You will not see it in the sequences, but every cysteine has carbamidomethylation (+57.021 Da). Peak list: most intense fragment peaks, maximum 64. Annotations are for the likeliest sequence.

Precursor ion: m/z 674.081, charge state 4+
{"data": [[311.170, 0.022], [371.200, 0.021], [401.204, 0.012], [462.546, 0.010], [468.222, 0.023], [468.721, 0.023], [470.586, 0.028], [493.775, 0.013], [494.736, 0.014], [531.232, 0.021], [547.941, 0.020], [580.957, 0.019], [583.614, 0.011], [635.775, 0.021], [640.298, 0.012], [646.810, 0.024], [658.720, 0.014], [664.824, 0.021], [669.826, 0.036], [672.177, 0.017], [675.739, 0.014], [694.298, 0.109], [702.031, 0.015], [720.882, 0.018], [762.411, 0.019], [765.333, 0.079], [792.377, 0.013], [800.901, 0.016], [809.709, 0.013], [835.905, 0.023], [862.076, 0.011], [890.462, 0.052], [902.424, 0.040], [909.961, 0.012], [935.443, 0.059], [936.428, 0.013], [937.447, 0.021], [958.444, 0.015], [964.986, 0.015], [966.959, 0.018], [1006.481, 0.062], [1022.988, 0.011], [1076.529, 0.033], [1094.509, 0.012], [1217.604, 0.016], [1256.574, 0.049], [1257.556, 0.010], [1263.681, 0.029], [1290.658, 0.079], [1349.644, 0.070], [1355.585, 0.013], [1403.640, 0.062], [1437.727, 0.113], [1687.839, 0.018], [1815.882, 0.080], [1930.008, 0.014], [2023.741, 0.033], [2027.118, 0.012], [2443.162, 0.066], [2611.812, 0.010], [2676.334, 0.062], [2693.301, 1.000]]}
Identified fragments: y(3) 371.200, y(4) 531.232, y(5) 694.298, y(6) 765.333, y(8) 935.443, y(8)++ 468.222, y(9) 1006.481, y(11) 1256.574, y(12) 1403.640, y(15)++ 902.424, y(17)++ 1022.988, y(20) 2443.162, b(6) 762.411, b(7) 890.462, b(9) 1076.529, b(10) 1290.658, b(11) 1437.727, b(12)++ 800.901, b(13) 1687.839, b(15) 1815.882, b(16)++ 964.986, y(9)-H2O++ 494.736, b(12)-NH3++ 792.377, b(13)-NH3++ 835.905, prec-NH3++++ 669.826, prec 2693.301, GEK(+86.04) internal 401.204, y(8)++ isotope 468.721
Peptide candidates:
1. IHFHNLQGEK(+86.04)FYSAGLAYCHSK (confidence 90%)
Mods: hydroxyisobutyrylation on K10
Molecular formula: C123H177N33O34S
Backbone bonds with an ion: 15 of 21
Residues the ladder does not order: I1-H2, F3-N5, G8-E9, H20-K22

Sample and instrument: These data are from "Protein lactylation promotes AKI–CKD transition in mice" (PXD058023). Sample from Mus musculus. Recorded for this sample: material: kidney. The proteins underwent trypsin digestion. Instrument used: timsTOF Pro. Charge deconvolution was applied to those fragments whose charge was readable.